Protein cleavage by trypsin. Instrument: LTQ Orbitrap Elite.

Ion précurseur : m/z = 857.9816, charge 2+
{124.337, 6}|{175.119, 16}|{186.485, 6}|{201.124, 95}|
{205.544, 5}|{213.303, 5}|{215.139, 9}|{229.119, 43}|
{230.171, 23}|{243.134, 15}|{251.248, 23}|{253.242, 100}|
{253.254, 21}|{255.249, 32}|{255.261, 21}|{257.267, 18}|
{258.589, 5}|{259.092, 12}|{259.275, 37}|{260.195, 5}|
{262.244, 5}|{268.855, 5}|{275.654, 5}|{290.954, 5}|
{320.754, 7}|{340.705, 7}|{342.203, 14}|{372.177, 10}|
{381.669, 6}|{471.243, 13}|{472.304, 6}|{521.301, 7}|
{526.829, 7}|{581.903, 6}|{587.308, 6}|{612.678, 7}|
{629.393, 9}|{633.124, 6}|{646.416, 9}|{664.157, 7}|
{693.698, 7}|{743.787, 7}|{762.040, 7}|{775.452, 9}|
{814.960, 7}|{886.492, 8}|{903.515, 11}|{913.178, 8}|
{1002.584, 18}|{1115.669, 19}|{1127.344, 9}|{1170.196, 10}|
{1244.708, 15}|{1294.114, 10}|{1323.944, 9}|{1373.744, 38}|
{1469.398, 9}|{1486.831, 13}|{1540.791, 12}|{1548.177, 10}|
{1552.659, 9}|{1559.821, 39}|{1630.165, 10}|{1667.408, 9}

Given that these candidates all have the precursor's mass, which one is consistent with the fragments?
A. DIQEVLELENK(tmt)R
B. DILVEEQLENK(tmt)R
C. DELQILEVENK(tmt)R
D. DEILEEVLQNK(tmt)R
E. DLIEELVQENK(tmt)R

DLIEELVQENK(tmt)R, candidate E.

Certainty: high
Matched peaks: {"a2": 201.124, "b2": 229.119, "y9": 1373.744, "whole tag": 230.171, "y7": 1115.669, "y6": 1002.584, "y1": 175.119, "y8": 1244.708, "b3": 342.203, "y10": 1486.831, "b4": 471.243, "y5": 903.515, "IEE internal": 372.177, "y3": 646.416, "y4": 775.452, "y3-17": 629.393, "y5-17": 886.492}